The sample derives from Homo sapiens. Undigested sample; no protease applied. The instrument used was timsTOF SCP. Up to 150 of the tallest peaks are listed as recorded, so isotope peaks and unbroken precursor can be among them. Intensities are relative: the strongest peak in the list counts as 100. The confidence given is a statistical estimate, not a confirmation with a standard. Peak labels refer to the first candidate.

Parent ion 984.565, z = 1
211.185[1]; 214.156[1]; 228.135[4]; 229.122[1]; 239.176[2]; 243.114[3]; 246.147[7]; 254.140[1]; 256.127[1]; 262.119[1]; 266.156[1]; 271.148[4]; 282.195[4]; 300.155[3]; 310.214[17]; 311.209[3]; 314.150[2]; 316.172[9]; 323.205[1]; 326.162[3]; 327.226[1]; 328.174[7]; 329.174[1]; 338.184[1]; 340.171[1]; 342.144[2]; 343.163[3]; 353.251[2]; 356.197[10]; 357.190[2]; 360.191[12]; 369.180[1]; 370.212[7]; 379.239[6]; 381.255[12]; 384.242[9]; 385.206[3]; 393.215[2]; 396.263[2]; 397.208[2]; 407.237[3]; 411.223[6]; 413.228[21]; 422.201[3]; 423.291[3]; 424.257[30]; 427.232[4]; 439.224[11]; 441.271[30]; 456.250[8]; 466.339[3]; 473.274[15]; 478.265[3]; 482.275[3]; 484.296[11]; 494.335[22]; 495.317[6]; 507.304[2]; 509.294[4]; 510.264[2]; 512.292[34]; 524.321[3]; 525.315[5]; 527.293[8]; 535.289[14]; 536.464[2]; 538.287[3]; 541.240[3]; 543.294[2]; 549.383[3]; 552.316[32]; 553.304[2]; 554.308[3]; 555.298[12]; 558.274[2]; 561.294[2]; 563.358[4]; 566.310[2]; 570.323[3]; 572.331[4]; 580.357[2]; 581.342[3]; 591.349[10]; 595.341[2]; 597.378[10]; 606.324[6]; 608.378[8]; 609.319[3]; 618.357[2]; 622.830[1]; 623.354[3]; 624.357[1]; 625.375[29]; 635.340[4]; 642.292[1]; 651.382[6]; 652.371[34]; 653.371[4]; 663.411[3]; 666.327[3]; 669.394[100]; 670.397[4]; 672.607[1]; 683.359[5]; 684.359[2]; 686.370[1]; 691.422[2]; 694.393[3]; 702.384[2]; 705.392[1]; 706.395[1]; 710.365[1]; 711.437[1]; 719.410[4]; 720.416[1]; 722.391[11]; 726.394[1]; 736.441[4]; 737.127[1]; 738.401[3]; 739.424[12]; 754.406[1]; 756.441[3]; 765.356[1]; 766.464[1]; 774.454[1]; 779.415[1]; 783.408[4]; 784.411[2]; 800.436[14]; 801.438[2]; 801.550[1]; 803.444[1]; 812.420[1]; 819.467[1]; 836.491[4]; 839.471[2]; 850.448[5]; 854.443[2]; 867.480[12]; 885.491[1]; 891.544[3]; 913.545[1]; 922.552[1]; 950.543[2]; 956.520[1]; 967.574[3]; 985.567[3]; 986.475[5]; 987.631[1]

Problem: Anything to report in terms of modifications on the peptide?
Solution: No, there is none to report.

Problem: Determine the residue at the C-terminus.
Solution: V, valine.

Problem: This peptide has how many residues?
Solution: 9 amino acid residues.

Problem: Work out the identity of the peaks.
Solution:
y_2 246.147
y_3 360.191
y_4 473.274
y_5 572.331
y_6 669.394
y_7 800.436
b_3 316.172
b_4 413.228
b_5 512.292
b_6 625.375
b_7 739.424
b_8 867.480
y_2-H2O 228.135
y_4-NH3 456.250
y_6-NH3 652.371
y_7-NH3 783.408
b_7-NH3 722.391
b_8-NH3 850.448
a_5 484.296
a_6 597.378
internal-NQ 243.114
internal-PVL 310.214
internal-MPV 328.174
internal-LNQ 356.197
internal-PVLN 424.257
internal-PVLNQ 552.316
internal-MPV iso1 329.174
y_6-NH3 iso1 653.371
y_6 iso1 670.397
y_7-NH3 iso1 784.411
y_7 iso1 801.438

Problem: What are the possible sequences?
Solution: ALMPVLNQV - secure, 99%

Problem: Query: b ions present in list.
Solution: b3, b4, b5, b6, b7 and b8.

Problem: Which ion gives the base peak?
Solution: The signal at m/z 669.394 corresponds to y_6, namely the last 6 residues (PVLNQV), charge 1+.

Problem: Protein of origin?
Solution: Exosome complex component MTR3 (EXOSC6, Q5RKV6), residues 214 to 222.

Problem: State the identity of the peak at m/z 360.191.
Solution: m/z 360.191 is labelled y_3, which refers to the last 3 residues (NQV), charge 1+.